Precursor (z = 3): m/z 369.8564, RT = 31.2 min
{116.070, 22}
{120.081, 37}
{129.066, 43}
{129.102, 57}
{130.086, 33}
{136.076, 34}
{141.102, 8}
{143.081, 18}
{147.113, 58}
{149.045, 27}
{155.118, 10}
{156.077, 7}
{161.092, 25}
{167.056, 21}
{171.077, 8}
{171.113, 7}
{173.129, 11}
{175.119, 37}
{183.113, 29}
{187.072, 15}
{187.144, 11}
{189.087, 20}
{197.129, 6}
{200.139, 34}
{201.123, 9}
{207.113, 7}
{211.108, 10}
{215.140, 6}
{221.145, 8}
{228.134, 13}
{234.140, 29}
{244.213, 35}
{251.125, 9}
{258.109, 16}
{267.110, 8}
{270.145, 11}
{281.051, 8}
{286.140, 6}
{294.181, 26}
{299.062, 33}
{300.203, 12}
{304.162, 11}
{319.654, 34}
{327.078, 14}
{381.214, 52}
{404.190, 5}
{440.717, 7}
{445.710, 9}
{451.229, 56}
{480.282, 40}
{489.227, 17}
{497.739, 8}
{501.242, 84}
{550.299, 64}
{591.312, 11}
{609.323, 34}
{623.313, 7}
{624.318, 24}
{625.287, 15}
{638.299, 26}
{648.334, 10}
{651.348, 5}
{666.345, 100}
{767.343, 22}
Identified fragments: y1 at 175.119, a2 at 200.139, b2-NH3 at 211.108, b2 at 228.134, y4++ at 251.125, b5++ at 304.162, y5++ at 319.654, y3 at 404.190, y7++ at 440.717, y8-NH3++ at 489.227, y8++ at 497.739, y4 at 501.242, y5 at 638.299, y6 at 767.343
Best match: LNIEHPNDR
Confidence: 99%
Monoisotopic mass: 1106.5469 Da
Mass error: +0.5 ppm
Explained intensity: 21%
Backbone bonds with an ion: 7 of 8
Protein match: proteasome endopeptidase complex (EHI_148040, C4LSX4)
Protein positions: 214-222
Species: Entamoeba histolytica
Precursor neutral mass: 1106.547 Da
Order not shown by the fragments: N7-D8
Looks chimeric with: AGEVSFK, 2+, precursor 369.20. Ions: b2 at 129.066, y1 at 147.113, b3 at 258.109, y2 at 294.181, y3 at 381.214, y4 at 480.282, y5 at 609.323, y6 at 666.345

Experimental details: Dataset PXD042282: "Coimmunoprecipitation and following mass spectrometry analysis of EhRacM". The sample was sourced from Entamoeba histolytica HM-1:IMSS. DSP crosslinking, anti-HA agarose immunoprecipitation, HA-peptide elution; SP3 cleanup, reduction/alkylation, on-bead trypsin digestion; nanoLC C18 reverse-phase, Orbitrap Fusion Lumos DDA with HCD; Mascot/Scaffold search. Recorded for this sample: strain: HM-1:IMSS; material: trophozoites; genotype: empty vector (pEhEx-HA mock); treatment: DSP crosslinking; medium: BIS medium; extract: anti-HA co-immunoprecipitation eluate. The sample was digested using trypsin. Spectra were acquired on Orbitrap Fusion Lumos.